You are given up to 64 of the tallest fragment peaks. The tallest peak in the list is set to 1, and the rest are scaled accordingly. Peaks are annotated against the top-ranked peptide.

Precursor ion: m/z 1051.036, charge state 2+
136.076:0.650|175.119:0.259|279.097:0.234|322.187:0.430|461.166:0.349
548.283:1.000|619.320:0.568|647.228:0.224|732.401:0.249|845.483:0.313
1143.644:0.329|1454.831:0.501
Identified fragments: y(1) (175.119), y(2) (322.187), y(4) (548.283), y(5) (619.320), y(6) (732.401), y(7) (845.483), y(10) (1143.644), y(13) (1454.831), b(4) (461.166), b(6) (647.228), internal-YD (279.097), immonium Y (136.076)
Best hit: [Gln->pyro-Glu]-QAYDADPTLANLLLAPEFR (near certain, 99%)
Formula: C96H145N23O30
Monoisotopic mass: 2100.0528 Da
Intensity explained: 100%
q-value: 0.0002

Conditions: The sample is from Synechococcus elongatus PCC 7942 = FACHB-805. The study examines how thylakoid membranes and photosynthetic complexes are formed in the cyanobacterium Synechococcus elongatus PCC 7942. Thylakoid biogenesis was modulated by light: cultures were grown 14 days under growth light or high light, then the high-light culture was moved to low light for 5 days. Thylakoid membrane proteomes were compared across these stages by label-free quantification. The sample: strain: PCC 7942; material: isolated thylakoid membranes; genotype: wild type; medium: BG11; treatment: growth light (40 µmol photons m-2 s-1); time: 14 days. Peptides were produced with trypsin as the protease. The instrument used was Q Exactive.